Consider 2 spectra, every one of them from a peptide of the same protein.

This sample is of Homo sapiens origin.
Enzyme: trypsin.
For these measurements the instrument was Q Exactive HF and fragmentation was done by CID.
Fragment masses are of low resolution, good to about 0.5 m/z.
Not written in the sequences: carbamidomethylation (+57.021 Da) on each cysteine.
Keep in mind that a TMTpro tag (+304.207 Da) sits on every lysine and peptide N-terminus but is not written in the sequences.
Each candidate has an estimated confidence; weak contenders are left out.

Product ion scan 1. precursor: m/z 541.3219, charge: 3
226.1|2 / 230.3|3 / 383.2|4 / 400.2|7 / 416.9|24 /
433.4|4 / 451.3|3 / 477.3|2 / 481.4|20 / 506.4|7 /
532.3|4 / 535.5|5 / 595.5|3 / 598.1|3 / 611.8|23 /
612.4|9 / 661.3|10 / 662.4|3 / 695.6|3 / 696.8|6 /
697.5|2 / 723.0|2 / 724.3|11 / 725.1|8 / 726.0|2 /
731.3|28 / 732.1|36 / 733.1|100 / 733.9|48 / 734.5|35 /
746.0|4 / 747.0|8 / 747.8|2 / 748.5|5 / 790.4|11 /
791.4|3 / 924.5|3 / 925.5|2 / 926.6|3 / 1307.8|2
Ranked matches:
1) QVEEKPQR: high, 99%
Identified fragments: 400.2 = y3 +PQR; 416.9 = y4^2 +K; 481.4 = y5^2 +E; 595.5 = y7^2 +VE; 433.4 = b1 +Q; 532.3 = b2 +V; 661.3 = b3 +E; 790.4 = b4 +E; 611.8 = b5^2 +K; 724.3 = b7^2 +PQ; 383.2 = y3-NH3; 535.5 = precursor-H2O^3; 662.4 = b3 iso1; 791.4 = b4 iso1

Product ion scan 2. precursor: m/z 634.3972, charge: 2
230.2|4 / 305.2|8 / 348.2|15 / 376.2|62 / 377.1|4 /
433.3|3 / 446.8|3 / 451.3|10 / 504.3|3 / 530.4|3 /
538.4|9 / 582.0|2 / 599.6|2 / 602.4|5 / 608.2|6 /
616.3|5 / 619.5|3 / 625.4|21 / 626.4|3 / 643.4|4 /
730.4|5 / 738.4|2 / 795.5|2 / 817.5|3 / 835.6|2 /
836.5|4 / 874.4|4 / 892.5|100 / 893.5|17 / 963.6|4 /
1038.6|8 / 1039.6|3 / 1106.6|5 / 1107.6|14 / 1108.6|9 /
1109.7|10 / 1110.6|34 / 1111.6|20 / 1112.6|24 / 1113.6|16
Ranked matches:
1) APGLSSK: high, 99%
Identified fragments: 451.3 = y1 +K; 538.4 = y2 +S; 738.4 = y4 +LS; 795.5 = y5 +G; 892.5 = y6 +P; 446.8 = y6^2; 376.2 = b1 +A; 530.4 = b3 +PG; 643.4 = b4 +L; 730.4 = b5 +S; 817.5 = b6 +S; 433.3 = y1-H2O; 348.2 = a1; 377.1 = b1 iso1; 893.5 = y6 iso1

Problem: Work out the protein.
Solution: Cytoskeleton-associated protein 5 (CKAP5, Q14008).